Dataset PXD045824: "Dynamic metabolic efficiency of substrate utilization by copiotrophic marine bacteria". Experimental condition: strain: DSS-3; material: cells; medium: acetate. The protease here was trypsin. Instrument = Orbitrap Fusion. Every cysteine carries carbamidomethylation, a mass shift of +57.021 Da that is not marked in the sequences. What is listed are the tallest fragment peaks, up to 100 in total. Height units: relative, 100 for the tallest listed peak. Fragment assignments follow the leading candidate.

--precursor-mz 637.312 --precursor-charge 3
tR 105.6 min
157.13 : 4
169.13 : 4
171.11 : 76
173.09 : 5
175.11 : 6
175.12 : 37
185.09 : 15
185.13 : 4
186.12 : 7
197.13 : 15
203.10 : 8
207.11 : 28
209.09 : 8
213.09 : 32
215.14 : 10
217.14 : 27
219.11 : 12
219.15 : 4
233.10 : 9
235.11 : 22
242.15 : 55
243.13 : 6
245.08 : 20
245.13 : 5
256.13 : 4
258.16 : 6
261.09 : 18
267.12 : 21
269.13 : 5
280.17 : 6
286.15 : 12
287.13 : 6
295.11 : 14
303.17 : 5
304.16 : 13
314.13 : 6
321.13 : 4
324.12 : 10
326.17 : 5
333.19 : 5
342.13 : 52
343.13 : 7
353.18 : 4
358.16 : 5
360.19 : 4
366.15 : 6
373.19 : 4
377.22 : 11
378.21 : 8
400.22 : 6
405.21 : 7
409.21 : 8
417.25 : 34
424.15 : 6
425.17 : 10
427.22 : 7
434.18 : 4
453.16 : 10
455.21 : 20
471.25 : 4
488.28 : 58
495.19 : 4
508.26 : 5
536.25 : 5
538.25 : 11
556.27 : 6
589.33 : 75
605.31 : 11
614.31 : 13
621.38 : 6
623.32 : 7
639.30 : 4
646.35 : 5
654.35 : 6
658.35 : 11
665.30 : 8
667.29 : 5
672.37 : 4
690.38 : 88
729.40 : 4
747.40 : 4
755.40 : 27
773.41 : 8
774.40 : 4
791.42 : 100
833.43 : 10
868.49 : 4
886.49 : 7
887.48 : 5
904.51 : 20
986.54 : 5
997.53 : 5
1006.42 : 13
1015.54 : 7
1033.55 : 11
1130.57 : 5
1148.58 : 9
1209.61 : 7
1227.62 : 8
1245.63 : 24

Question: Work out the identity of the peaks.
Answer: 157.13 int(LA-CO); 171.11 b2; 173.09 int(TA); 175.11 int(TT-CO); 175.12 y1; 185.09 int(PD-CO); 185.13 int(LA); 197.13 int(LT-H2O); 203.10 int(TT); 207.11 int(AY-CO); 213.09 int(PD); 215.14 int(LT); 233.10 int(ME-CO); 235.11 int(AY); 242.15 b3; 243.13 int(EL); 245.08 int(DE); 261.09 int(ME); 267.12 int(YM-CO); 286.15 y2-H2O; 287.13 y2-NH3; 295.11 int(YM); 304.16 y2; 324.12 int(EPD-H2O); 342.13 int(EPD); 358.16 int(DEL); 366.15 int(AYM); 377.22 a4; 400.22 y3-NH3; 405.21 b4; 417.25 y3; 424.15 int(YME); 455.21 int(PDEL); 488.28 y4; 495.19 int(AYME); 508.26 a5; 536.25 b5; 589.33 y5; 614.31 y11-H2O²⁺; 623.32 y11²⁺; 665.30 b6; 672.37 y6-H2O; 690.38 y6; 773.41 y7-H2O; 774.40 y7-NH3; 791.42 y7; 886.49 y8-H2O; 887.48 y8-NH3; 904.51 y8; 1006.42 b9; 1015.54 y9-H2O; 1033.55 y9; 1130.57 y10-H2O; 1148.58 y10; 1227.62 y11-H2O; 1245.63 y11

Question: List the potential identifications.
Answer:
- GLAYMEPDELTTTALER (0.99)